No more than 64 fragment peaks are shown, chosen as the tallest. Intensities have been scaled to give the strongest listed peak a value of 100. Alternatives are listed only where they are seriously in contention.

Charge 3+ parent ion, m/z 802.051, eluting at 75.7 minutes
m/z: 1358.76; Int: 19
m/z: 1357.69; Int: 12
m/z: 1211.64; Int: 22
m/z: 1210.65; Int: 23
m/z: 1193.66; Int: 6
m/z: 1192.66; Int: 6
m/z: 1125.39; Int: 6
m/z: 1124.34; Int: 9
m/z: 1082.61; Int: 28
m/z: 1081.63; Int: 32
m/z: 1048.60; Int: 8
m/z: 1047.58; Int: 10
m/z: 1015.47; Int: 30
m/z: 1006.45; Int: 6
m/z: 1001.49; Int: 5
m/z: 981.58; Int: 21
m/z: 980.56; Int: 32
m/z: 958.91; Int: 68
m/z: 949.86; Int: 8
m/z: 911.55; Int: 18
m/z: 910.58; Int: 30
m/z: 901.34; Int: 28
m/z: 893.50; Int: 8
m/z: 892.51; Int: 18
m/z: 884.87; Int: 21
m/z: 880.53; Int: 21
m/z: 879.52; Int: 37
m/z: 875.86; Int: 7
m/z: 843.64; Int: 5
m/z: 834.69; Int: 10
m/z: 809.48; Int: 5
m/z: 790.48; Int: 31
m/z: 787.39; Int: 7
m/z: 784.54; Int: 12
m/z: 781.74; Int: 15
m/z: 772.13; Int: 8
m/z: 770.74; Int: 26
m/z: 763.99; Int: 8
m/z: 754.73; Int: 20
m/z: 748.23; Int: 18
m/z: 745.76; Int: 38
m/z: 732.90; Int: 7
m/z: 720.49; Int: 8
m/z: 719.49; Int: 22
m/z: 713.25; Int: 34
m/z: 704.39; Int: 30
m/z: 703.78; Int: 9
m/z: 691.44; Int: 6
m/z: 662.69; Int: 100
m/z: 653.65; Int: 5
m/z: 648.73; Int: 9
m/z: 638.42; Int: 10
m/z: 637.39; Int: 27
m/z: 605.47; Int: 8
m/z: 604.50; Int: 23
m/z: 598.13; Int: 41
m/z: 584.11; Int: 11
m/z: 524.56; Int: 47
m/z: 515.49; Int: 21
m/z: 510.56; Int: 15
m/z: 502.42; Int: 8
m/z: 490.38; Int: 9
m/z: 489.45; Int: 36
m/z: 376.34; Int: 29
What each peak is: 376.34 (y_1 +K[TMT6plex]), 489.45 (y_2 +I), 604.50 (y_3 +D), 719.49 (y_4 +D), 879.52 (y_5 +C[Carbamidomethyl]), 980.56 (y_6 +T), 1081.63 (y_7 +T), 1210.65 (y_8 +E), 1357.69 (y_9 +F), 748.23 (y_10²⁺ +H), 884.87 (y_13²⁺ +ATT), 637.39 (b_3 +[TMT6plex]-T[Formyl]YD), 809.48 (b_5 +AT), 910.58 (b_6 +T), 1047.58 (b_7 +H), 524.56 (b_7²⁺), 598.13 (b_8²⁺ +F), 662.69 (b_9²⁺ +E), 713.25 (b_10²⁺ +T), 843.64 (b_12²⁺ +TC[Carbamidomethyl]), 901.34 (b_13²⁺ +D), 1192.66 (y_8-H2O), 1193.66 (y_8-NH3), 892.51 (b_6-H2O), 834.69 (b_12-H2O²⁺), 490.38 (y_2 isotope), 605.47 (y_3 isotope), 638.42 (b_3 isotope), 720.49 (y_4 isotope), 880.53 (y_5 isotope), 893.50 (b_6-H2O isotope), 911.55 (b_6 isotope), 981.58 (y_6 isotope), 1048.60 (b_7 isotope), 1211.64 (y_8 isotope)
Peptide call: [TMT6plex]-T[Formyl]YDATTHFETTC[Carbamidomethyl]DDIK[TMT6plex]
Match probability: 80%

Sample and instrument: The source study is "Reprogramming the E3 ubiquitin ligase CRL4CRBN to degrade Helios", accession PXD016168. In terms of species, the sample is from Homo sapiens. Sample details: run type: fraction series; strain: Jurkat; material: cells; health: T-cell acute lymphoblastic leukemia cell line; time: 4 hours; tmt channels: vehicle (DMSO) x3, ALV1 1 µM, ALV2 1 µM; fraction: 12. Proteolysis: trypsin. Mass spectrometer Orbitrap Fusion Lumos, fragmentation CID. Fragments were measured at unit resolution, so match them within 0.5 m/z.